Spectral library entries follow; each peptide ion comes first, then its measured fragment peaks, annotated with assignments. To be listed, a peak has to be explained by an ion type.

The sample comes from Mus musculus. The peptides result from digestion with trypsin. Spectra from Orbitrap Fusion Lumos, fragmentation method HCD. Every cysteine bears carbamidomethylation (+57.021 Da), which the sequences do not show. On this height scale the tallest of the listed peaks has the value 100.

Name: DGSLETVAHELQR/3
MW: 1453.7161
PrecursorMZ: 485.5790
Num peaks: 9
102.05 19 imm E
110.07 100 imm H
173.06 15 b2
175.12 70 y1
341.68 18 y5(2+)
477.26 17 y8(2+)
532.77 15 y9-H2O(2+)
541.78 17 y9(2+)
753.39 19 y6
Confidence: 90%

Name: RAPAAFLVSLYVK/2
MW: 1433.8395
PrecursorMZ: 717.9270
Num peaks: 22
120.08 32 imm F
129.10 53 y1-H2O
130.09 30 y1-NH3
136.08 100 imm Y
147.11 68 y1
246.18 34 y2
364.22 11 b7(2+)
409.24 10 y3
448.26 34 b9-H2O(2+)
457.27 7 b9(2+)
504.80 12 b10-H2O(2+)
614.34 29 b6
727.42 21 b7
826.49 7 b8
895.51 10 b9-H2O
913.51 7 b9
998.61 8 a10
1026.60 40 b10
1161.68 7 a11
1189.66 25 b11
1190.69 16 y11-NH3
1207.69 8 y11
Confidence: 99%